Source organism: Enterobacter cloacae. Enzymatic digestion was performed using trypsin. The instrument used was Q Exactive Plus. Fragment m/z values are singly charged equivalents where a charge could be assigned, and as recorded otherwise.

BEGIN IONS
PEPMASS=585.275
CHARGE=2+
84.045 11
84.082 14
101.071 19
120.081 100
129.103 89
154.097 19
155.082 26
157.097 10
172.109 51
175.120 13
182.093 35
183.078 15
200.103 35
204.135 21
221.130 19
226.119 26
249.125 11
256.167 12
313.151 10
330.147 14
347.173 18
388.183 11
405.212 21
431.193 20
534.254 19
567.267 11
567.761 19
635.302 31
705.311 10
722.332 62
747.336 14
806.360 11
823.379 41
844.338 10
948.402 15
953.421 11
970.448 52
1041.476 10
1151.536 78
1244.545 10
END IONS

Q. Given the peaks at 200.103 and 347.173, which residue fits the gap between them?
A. The residue matching the gap of 147.070 is phenylalanine (F), residue mass 147.068.

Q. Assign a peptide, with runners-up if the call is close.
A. QAFTSTESNKG (almost certain)

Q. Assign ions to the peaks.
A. {"204.135": "y2", "405.212": "y4", "534.254": "y5", "635.302": "y6", "722.332": "y7", "823.379": "y8", "970.448": "y9", "1041.476": "y10", "200.103": "b2", "347.173": "b3", "388.183": "y4-NH3", "705.311": "y7-NH3", "806.360": "y8-NH3", "953.421": "y9-NH3", "182.093": "b2-H2O", "183.078": "b2-NH3", "330.147": "b3-NH3", "431.193": "b4-NH3", "747.336": "b7-H2O", "948.402": "b9-H2O", "101.071": "a1", "172.109": "a2", "221.130": "internal FT-CO", "249.125": "internal FT", "84.045": "imm E-H2O", "84.082": "imm K-NH3", "120.081": "imm F"}

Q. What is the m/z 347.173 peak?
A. For m/z 347.173, the assignment is b3: the first 3 residues (QAF), charge 1+.